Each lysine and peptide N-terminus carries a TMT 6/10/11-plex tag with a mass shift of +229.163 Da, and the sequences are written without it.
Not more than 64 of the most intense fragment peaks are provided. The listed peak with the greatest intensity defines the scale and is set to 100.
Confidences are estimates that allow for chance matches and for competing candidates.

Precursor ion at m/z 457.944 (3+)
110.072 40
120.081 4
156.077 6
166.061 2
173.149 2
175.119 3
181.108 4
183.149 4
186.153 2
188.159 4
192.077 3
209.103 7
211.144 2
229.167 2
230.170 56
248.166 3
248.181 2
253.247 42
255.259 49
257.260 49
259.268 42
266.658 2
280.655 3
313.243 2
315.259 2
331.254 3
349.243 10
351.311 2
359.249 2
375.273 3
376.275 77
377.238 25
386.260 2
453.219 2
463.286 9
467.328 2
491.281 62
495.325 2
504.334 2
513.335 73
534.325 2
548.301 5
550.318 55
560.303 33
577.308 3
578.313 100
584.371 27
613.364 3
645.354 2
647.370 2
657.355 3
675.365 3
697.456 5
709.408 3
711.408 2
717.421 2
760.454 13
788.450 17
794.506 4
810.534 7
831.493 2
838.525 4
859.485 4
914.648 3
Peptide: FNSPLAHK
Confidence in the match: confident
Elemental formula: C58[13C]8H104N14[15N]2O15
Calculated mass: 1370.8076 Da
Share of listed intensity explained: 71%
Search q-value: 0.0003
Measured neutral mass: 1370.810 Da
Stretches of unproven order: none
Peak identities: immonium H at 110.072 | immonium F at 120.081 | internal AH-CO at 181.108 | internal PL-CO at 183.149 | internal AH at 209.103 | internal PL at 211.144 | tag ion at 230.170 | a1 at 349.243 | y1-NH3 at 359.249 | y1 at 376.275 | b1 at 377.238 | a2 at 463.286 | b2 at 491.281 | y2-H2O at 495.325 | y2 at 513.335 | a3 at 550.318 | b3-H2O at 560.303 | b3 at 578.313 | y3 at 584.371 | a4 at 647.370 | b4-H2O at 657.355 | b4 at 675.365 | y4 at 697.456 | a5 at 760.454 | b5 at 788.450 | y5 at 794.506 | a6 at 831.493 | b6 at 859.485

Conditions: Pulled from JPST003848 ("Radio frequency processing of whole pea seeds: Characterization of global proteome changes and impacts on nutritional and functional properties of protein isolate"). The sample material stems from Lathyrus oleraceus subsp. oleraceus. The sample: material: seed protein isolate. Enzyme: trypsin. Instrument: Q Exactive.